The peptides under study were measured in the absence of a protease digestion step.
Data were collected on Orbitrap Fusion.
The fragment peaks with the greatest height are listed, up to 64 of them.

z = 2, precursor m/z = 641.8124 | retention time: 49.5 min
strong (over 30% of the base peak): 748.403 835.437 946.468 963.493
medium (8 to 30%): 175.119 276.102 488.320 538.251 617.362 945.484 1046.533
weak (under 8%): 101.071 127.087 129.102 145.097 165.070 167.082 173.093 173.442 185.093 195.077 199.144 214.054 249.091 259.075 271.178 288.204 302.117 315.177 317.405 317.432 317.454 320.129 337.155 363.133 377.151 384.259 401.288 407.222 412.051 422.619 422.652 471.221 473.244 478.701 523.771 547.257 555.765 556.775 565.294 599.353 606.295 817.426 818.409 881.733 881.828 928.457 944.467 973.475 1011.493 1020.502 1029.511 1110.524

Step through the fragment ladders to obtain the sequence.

At charge 2+, a precursor m/z of 641.8124 gives a neutral mass of 1281.610 Da.

The y-ion series, read from the C-terminus, with a start of 19.018 (water plus a proton):
y1 175.119: +156.101 = R
y2 288.204: +113.085 = L/I
y3 401.288: +113.084 = L/I
y4 488.320: +87.032 = S
y5 617.362: +129.042 = E
y6 748.403: +131.041 = M
y7 835.437: +87.034 = S
y8 963.493: +128.056 = Q
y9 1110.524: +147.031 = M(+15.99)
Subtract the last y ion from the whole peptide (MH+): 172.09 = possibly A + T

We read the b series from the N-terminus, starting from a proton (1.007):
b2 173.093: +172.086 = possibly A + T
b3 320.129: +147.036 = M(+15.99)

That gives (172.086 Da)M(ox)QSMESLLR; these steps do not settle the rest. Each L may be isoleucine.

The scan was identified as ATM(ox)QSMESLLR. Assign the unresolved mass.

Gap 172.086 -> AT (172.085)
Peptide mass: 1281.606 Da (calculated).

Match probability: 0.99
Interpreted peaks: 101.071 [imm Q], 145.097 [a2], 173.093 [b2], 175.119 [y1], 249.091 [internal-TM(ox)], 271.178 [y2-NH3], 276.102 [internal-M(ox)Q], 288.204 [y2], 302.117 [b3-H2O], 320.129 [b3], 363.133 [internal-M(ox)QS], 377.151 [internal-TM(ox)Q], 384.259 [y3-NH3], 401.288 [y3], 471.221 [b5-CH4SO], 473.244 [y8-H2O 2+], 488.320 [y4], 523.771 [y9-CH4SO 2+], 547.257 [y9-NH3 2+], 555.765 [y9 2+], 599.353 [y5-H2O], 606.295 [y10 2+], 617.362 [y5], 748.403 [y6], 817.426 [y7-H2O], 818.409 [y7-NH3], 835.437 [y7], 945.484 [y8-H2O], 946.468 [y8-NH3], 963.493 [y8], 1046.533 [y9-CH4SO], 1110.524 [y9]